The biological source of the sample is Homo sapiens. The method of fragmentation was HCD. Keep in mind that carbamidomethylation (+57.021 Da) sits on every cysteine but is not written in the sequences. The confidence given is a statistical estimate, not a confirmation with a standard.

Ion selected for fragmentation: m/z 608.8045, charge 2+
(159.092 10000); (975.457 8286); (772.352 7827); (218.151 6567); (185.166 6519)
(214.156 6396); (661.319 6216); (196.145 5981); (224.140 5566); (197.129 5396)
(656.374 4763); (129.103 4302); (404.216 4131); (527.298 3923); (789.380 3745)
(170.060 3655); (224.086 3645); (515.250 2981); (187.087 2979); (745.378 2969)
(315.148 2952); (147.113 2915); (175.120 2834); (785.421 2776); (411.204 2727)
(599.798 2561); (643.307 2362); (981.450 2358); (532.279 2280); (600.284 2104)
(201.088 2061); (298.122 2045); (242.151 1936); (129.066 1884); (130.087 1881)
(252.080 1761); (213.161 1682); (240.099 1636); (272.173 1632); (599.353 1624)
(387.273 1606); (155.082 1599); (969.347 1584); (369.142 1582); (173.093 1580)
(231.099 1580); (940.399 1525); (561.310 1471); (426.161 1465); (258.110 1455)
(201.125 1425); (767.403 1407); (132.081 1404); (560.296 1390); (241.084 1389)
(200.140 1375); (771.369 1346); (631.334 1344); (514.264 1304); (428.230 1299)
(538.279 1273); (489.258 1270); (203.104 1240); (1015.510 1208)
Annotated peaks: {"y1": 147.113, "y2": 218.151, "y4": 404.216, "y5": 532.279, "y6": 661.319, "y7": 789.380, "y8": 975.457, "b2": 242.151, "b3": 428.230, "y1-H2O": 129.103, "y1-NH3": 130.087, "y2-H2O": 200.140, "y2-NH3": 201.125, "y5-H2O": 514.264, "y5-NH3": 515.250, "y6-H2O": 643.307, "y7-H2O": 771.369, "y7-NH3": 772.352, "b2-H2O": 224.140, "b3-NH3": 411.204, "b4-H2O": 538.279, "b8-H2O": 981.450, "a2": 214.156, "precursor-H2O^2+": 599.798, "precursor-NH3^2+": 600.284, "int EA-CO": 173.093, "int EA": 201.088, "int QE-H2O": 240.099, "int QE": 258.110, "int WQ": 315.148, "imm. W": 159.092}
Putative peptide: QLWQEQGEAK
P(correct): 0.99
Modifications: none
Precursor mass error: +5.0 ppm
Backbone bonds with an ion: 7 of 9
Residues whose order the peaks leave open: Q1-L2, G7-E8